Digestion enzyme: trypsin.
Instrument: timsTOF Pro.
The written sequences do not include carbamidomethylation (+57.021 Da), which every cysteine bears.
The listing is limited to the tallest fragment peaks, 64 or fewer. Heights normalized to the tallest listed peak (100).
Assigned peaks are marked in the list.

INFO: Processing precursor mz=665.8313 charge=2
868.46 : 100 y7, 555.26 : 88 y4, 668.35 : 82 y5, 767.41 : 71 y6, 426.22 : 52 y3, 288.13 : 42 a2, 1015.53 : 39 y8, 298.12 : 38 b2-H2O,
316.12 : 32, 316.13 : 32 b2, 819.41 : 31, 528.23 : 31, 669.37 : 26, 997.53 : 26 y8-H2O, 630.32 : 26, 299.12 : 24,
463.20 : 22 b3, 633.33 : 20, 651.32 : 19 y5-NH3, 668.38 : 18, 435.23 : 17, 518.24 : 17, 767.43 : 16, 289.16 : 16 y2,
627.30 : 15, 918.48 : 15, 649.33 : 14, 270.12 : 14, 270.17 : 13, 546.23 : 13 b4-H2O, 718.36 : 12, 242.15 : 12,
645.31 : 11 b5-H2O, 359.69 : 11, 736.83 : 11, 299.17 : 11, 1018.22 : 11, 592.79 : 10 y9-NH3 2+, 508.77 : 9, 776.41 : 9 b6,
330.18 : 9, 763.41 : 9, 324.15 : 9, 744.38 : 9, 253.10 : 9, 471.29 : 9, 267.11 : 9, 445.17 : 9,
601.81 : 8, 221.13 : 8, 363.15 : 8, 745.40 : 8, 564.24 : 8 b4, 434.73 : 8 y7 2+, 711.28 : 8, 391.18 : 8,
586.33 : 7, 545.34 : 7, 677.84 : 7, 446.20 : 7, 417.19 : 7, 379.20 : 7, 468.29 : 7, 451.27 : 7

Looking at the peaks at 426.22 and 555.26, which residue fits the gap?
Here the gap is 129.04, a match for glutamate (E) with its residue mass of 129.04.

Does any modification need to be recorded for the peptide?
Nope.

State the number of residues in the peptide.
Residues: 10.

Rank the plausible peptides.
EWFTVLEHNR
Conf.: 99%